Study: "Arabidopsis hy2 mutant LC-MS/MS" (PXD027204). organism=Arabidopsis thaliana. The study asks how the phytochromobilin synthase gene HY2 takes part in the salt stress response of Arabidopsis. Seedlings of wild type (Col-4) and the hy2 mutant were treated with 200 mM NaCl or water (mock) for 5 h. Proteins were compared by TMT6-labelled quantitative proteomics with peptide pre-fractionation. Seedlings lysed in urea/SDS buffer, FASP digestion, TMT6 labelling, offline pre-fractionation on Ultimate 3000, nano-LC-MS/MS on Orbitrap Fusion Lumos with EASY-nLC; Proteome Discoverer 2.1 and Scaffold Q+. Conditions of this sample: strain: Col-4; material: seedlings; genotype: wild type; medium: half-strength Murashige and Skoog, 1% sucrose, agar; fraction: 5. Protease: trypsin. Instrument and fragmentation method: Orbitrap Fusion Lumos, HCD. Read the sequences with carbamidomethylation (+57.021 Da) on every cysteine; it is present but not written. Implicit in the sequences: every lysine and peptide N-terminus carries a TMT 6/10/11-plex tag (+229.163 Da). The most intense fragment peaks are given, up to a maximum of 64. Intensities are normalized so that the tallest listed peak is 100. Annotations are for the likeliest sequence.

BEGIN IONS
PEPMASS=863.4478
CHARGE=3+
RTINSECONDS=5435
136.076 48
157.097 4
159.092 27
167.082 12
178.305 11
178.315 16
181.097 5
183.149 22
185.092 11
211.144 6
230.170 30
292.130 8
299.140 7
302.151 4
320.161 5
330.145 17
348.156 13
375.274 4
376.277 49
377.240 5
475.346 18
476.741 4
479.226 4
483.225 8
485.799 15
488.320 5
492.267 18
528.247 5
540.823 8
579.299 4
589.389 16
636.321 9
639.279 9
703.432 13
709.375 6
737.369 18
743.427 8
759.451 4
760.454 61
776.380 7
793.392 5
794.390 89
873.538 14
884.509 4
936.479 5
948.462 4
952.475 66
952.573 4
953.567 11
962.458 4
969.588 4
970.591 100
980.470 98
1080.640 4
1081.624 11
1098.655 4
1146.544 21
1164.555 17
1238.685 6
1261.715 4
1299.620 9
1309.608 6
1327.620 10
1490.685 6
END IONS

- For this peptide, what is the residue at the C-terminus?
  Lysine, K.

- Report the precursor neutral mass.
  Evaluating 3 × (m/z − 1.00728) gives 2587.322 Da.

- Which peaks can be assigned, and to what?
  376.277 is y1 | 475.346 is y2 | 589.389 is y3 | 703.432 is y4 | 760.454 is y5 | 873.538 is y6 | 970.591 is y7 | 485.799 is y7^2 | 1098.655 is y8 | 1261.715 is y9 | 377.240 is b1 | 492.267 is b2 | 579.299 is b3 | 636.321 is b4 | 737.369 is b5 | 794.390 is b6 | 980.470 is b7 | 1164.555 is b9 | 1327.620 is b10 | 1490.685 is b11 | 743.427 is y5-17 | 953.567 is y7-17 | 1081.624 is y8-17 | 776.380 is b6-18 | 962.458 is b7-18 | 1146.544 is b9-18 | 1309.608 is b10-18 | 709.375 is a5 | 952.475 is a7 | 1299.620 is a10 | 157.097 is int PS-28 | 167.082 is int PS-18 | 183.149 is int PI-28 | 185.092 is int PS | 211.144 is int PI | 292.130 is int YQ | 330.145 is int PSY-18 | 348.156 is int PSY | 639.279 is int PSYYQ | 136.076 is Y immonium | 159.092 is W immonium | 230.170 is intact tag

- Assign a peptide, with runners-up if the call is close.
  1. FDSGTGWPSYYQPIGNNVK (0.99)

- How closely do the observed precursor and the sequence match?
  Since the calculated m/z is 863.4444, the error works out to +4.0 ppm.